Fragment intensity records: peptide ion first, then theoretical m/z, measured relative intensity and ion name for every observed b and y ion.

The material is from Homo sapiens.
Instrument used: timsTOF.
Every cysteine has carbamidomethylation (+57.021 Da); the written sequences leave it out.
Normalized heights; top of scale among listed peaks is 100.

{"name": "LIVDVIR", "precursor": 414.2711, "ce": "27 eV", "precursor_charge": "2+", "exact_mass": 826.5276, "ions": [[288.203,18,"y2"],[387.271,38,"y3"],[502.298,42,"y4"],[601.367,100,"y5"],[714.451,30,"y6"]]}

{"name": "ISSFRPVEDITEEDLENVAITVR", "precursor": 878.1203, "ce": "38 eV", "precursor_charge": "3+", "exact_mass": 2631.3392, "ions": [[375.235,62,"y3"],[488.319,98,"y4"],[507.801,52,"y9 2+"],[516.261,65,"b9 2+"],[559.356,74,"y5"],[591.325,23,"b5"],[623.327,84,"b11 2+"],[658.425,29,"y6"],[687.849,68,"b12 2+"],[752.370,48,"b13 2+"],[772.468,96,"y7"],[809.883,54,"b14 2+"],[901.510,60,"y8"],[916.489,68,"b8"],[923.457,58,"y16 2+"],[930.947,100,"b16 2+"],[1014.594,42,"y9"],[1031.516,8,"b9"],[1037.502,73,"b18 2+"],[1129.563,52,"b20 2+"],[1129.621,49,"y10"],[1144.600,25,"b10"],[1245.647,38,"b11"],[1258.664,22,"y11"],[1374.690,26,"b12"]]}

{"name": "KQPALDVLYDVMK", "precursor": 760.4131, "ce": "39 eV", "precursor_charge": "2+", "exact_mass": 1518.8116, "ions": [[257.161,73,"b2"],[492.249,99,"y4"],[538.335,29,"b5"],[653.362,98,"b6"],[655.312,37,"y5"],[752.430,22,"b7"],[768.396,50,"y6"],[867.464,56,"y7"],[982.491,76,"y8"],[1028.578,60,"b9"],[1095.575,59,"y9"],[1143.604,77,"b10"],[1166.613,43,"y10"],[1242.673,30,"b11"],[1263.665,100,"y11"]]}